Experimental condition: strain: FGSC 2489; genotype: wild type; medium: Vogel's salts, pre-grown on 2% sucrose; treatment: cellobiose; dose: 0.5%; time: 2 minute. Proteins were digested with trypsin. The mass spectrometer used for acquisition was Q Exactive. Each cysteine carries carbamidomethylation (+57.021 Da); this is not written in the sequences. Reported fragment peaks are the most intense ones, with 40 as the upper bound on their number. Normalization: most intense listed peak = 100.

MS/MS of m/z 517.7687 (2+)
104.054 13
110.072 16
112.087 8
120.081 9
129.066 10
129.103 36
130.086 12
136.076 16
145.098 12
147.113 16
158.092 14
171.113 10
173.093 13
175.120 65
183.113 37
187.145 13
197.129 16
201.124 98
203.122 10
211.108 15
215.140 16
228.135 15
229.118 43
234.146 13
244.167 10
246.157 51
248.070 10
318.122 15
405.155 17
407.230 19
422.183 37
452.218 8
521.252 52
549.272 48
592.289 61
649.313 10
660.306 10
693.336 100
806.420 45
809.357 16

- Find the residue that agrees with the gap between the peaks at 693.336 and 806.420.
  With a residue mass of 113.084, leucine or isoleucine (L/I) matches the gap of 113.084.

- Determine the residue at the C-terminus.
  R, arginine.

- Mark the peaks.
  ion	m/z
y1	175.120
y3	422.183
y4	521.252
y5	592.289
y6	693.336
y7	806.420
b2	229.118
y1-17	158.092
y2-17	318.122
y3-17	405.155
b2-18	211.108
a2	201.124
int TA-28	145.098
int AV	171.113
int TA	173.093
int IT-28	187.145
int IT-18	197.129
int IT	215.140
int SC	248.070
Imm-R-17	112.087

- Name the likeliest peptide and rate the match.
  EVITAVSCR
Est. probability: 0.99
Next best: none in contention